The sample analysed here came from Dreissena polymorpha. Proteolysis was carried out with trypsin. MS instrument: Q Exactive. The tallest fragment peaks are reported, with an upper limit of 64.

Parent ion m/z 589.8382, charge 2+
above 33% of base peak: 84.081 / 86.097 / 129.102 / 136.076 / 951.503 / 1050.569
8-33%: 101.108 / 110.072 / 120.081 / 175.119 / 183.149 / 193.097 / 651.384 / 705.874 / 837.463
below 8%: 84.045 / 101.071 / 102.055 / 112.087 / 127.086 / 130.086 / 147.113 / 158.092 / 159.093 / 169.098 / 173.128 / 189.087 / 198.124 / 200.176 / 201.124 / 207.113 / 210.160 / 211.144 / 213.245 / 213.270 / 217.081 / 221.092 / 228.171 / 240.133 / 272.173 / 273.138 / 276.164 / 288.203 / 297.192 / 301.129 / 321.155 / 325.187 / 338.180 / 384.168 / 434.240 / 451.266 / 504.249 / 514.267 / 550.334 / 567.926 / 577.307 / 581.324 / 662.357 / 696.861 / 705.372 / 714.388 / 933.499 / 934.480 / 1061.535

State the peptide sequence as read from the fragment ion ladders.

Precursor record: m/z 589.8382 | charge 2+ | neutral mass 1177.662 Da.

In the y series, reading runs from the C-terminus and begins at water plus a proton (19.018):
y1 175.119: +156.101 = R
y2 338.180: +163.061 = Y
y3 451.266: +113.086 = L/I
y4 550.334: +99.068 = V
y5 651.384: +101.050 = T
y6 837.463: +186.079 = W
y7 951.503: +114.040 = N
y8 1050.569: +99.066 = V
Delta mass, final y ion to intact peptide (MH+): 128.10 = K

KVNWTVLYR is the matched peptide, and its calculated mass is 1177.661 Da. These steps cannot tell L from I.

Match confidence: almost certain
Labelled peaks:
| m/z | ion |
|---|---|
| 175.12 | y(1) |
| 338.18 | y(2) |
| 451.27 | y(3) |
| 550.33 | y(4) |
| 651.38 | y(5) |
| 837.46 | y(6) |
| 951.50 | y(7) |
| 1050.57 | y(8) |
| 228.17 | b(2) |
| 158.09 | y(1)-NH3 |
| 321.16 | y(2)-NH3 |
| 434.24 | y(3)-NH3 |
| 933.50 | y(7)-H2O |
| 934.48 | y(7)-NH3 |
| 210.16 | b(2)-H2O |
| 211.14 | b(2)-NH3 |
| 325.19 | b(3)-NH3 |
| 101.11 | a(1) |
| 200.18 | a(2) |
| 581.32 | precursor-NH3(2+) |
| 173.13 | int(TV-CO) |
| 201.12 | int(TV) |
| 301.13 | int(NW) |
| 84.08 | immonium K-NH3 |
| 86.10 | immonium L/I |
| 112.09 | immonium R-NH3 |
| 136.08 | immonium Y |
| 159.09 | immonium W |